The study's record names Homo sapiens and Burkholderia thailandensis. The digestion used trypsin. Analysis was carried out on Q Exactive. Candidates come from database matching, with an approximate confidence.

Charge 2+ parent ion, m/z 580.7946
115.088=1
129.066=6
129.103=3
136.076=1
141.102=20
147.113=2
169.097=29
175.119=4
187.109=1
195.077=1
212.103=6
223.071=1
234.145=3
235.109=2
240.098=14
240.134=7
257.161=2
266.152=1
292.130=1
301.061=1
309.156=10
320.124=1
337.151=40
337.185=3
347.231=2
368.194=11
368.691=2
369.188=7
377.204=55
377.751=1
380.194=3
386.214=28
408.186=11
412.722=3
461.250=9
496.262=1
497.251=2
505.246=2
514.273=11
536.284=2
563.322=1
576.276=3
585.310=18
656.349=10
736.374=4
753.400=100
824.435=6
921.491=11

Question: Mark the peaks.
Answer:
y1 175.119
y3 386.214
y4 514.273
y5 585.310
y6 656.349
y7 753.400
y7^2+ 377.204
y8 824.435
y8^2+ 412.722
y9 921.491
y9^2+ 461.250
b2 240.098
b3 337.151
b4 408.186
b5 505.246
b6 576.276
y3-NH3 369.188
y4-H2O 496.262
y4-NH3 497.251
y7-NH3 736.374
y7-NH3^2+ 368.691
b2-NH3 223.071
b3-NH3 320.124
a2 212.103
a3 309.156
a4 380.194
PA-CO internal 141.102
PA internal 169.097
APA internal 240.134
PAP internal 266.152
PAPA internal 337.185
PAAQ internal 368.194
PAPAAQ internal 536.284

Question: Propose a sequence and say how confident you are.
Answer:
  (pyro)-QQPAPAAQPNR (almost certain, 99%)

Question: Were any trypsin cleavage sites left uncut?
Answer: None were missed.

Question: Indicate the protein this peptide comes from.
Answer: Tim44-like domain protein (C7S16_2918, A0AAW9CUZ7, Burkholderia thailandensis), residues 82 to 92.